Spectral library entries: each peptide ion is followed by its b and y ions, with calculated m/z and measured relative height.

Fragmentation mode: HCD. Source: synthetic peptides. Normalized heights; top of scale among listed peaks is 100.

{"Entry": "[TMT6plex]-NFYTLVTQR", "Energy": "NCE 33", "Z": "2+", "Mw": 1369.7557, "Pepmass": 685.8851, "mz_array": [175.12,303.18,344.21,404.23,491.28,503.29,616.38,654.34,717.43,755.39,868.48,880.49,967.55,1027.56,1068.59,1196.65], "intensity_array": [100,11,69,22,52,16,19,40,26,58,81,40,68,43,26,17], "label": ["y(1)+","y(2)+","b(1)+","y(3)+","b(2)+","y(4)+","y(5)+","b(3)+","y(6)+","b(4)+","b(5)+","y(7)+","b(6)+","y(8)+","b(7)+","b(8)+"]}

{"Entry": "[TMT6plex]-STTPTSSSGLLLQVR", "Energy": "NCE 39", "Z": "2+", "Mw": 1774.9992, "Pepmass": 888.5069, "mz_array": [175.12,274.19,317.20,402.25,418.25,515.33,519.30,628.41,717.40,741.50,798.52,804.43,885.55,891.46,972.58,978.49,1035.52,1059.62,1148.60,1160.66,1257.72,1261.68,1358.76,1374.77,1459.81,1502.83], "intensity_array": [100,16,79,17,79,18,83,10,23,6,17,14,17,11,22,10,64,26,35,18,86,14,12,3,11,5], "label": ["y(1)+","y(2)+","b(1)+","y(3)+","b(2)+","y(4)+","b(3)+","y(5)+","b(5)+","y(6)+","y(7)+","b(6)+","y(8)+","b(7)+","y(9)+","b(8)+","b(9)+","y(10)+","b(10)+","y(11)+","y(12)+","b(11)+","y(13)+","b(12)+","y(14)+","b(13)+"]}

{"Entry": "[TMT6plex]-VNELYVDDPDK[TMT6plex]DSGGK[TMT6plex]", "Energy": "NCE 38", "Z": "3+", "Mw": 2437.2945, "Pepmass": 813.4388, "mz_array": [329.24,376.28,433.30,443.28,490.32,525.32,572.32,577.35,582.83,631.36,685.41,688.87,692.38,746.39,795.92,848.47,877.45,931.48,947.54,1049.64,1062.57,1177.59,1261.72], "intensity_array": [33,8,7,16,10,50,41,35,3,100,30,9,10,2,2,15,2,2,5,2,7,14,3], "label": ["b(1)+","y(1)+","y(2)+","b(2)+","y(3)+","y(6)++","b(3)+","y(4)+","y(7)++","y(8)++","b(4)+","y(9)++","y(5)+","y(10)++","y(11)++","b(5)+","y(12)++","b(12)++","b(6)+","y(6)+","b(7)+","b(8)+","y(8)+"]}

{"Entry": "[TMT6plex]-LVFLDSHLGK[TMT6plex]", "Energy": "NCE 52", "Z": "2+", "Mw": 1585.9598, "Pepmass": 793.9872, "mz_array": [343.25,376.28,433.30,442.32,546.38,589.39,683.44,702.48,770.47,817.50,885.50,904.53], "intensity_array": [100,9,25,47,10,17,2,4,2,14,1,2], "label": ["b(1)+","y(1)+","y(2)+","b(2)+","y(3)+","b(3)+","y(4)+","b(4)+","y(5)+","b(5)+","y(6)+","b(6)+"]}

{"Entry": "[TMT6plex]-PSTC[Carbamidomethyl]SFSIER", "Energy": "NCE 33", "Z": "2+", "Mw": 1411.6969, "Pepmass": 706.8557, "mz_array": [175.12,304.16,414.26,504.28,515.30,651.35,675.33,738.38,762.37,898.41,909.43,996.47,999.46,1086.49,1109.55,1238.59], "intensity_array": [100,6,14,5,10,6,12,10,17,12,17,35,14,12,18,36], "label": ["y(1)+","y(2)+","b(2)+","y(4)+","b(3)+","y(5)+","b(4)+","y(6)+","b(5)+","y(7)+","b(6)+","b(7)+","y(8)+","y(9)+","b(8)+","b(9)+"]}

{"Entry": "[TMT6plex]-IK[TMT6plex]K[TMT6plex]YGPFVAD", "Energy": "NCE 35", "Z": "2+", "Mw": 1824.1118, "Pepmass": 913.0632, "mz_array": [343.25,639.43,687.96,700.51,741.94,761.49,811.03,846.54,1057.77,1125.61,1482.87], "intensity_array": [12,33,5,10,5,100,74,38,3,5,7], "label": ["b(1)+","b(5)++","b(6)++","b(2)+","y(9)++","b(7)++","b(8)++","b(9)++","b(3)+","y(8)+","y(9)+"]}

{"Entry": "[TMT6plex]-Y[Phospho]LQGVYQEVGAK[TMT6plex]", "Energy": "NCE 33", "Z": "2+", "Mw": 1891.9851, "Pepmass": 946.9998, "mz_array": [376.28,447.31,473.20,504.33,586.28,603.40,714.34,732.45,771.36,860.50,870.43,1023.57,1033.50,1122.64,1161.55,1179.66,1290.60,1307.72,1389.67,1420.80,1446.69,1517.72], "intensity_array": [60,24,61,100,36,54,55,36,26,31,72,65,30,9,19,42,26,16,21,16,10,12], "label": ["y(1)+","y(2)+","b(1)+","y(3)+","b(2)+","y(4)+","b(3)+","y(5)+","b(4)+","y(6)+","b(5)+","y(7)+","b(6)+","y(8)+","b(7)+","y(9)+","b(8)+","y(10)+","b(9)+","y(11)+","b(10)+","b(11)+"]}

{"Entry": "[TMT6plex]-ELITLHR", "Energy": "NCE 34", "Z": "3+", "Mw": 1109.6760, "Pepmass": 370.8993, "mz_array": [156.59,175.12,213.13,263.66,312.18,359.21,425.26,472.30,526.31,585.38,639.39,686.43], "intensity_array": [9,42,6,5,45,95,34,100,48,18,2,4], "label": ["y(2)++","y(1)+","y(3)++","y(4)++","y(2)+","b(1)+","y(3)+","b(2)+","y(4)+","b(3)+","y(5)+","b(4)+"]}

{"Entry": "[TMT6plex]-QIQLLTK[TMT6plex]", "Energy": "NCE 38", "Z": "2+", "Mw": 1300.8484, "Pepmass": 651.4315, "mz_array": [358.23,376.28,471.31,477.32,590.41,599.37,703.49,712.46,825.54,831.55,926.59,944.63], "intensity_array": [100,37,32,36,27,35,17,21,13,15,5,17], "label": ["b(1)+","y(1)+","b(2)+","y(2)+","y(3)+","b(3)+","y(4)+","b(4)+","b(5)+","y(5)+","b(6)+","y(6)+"]}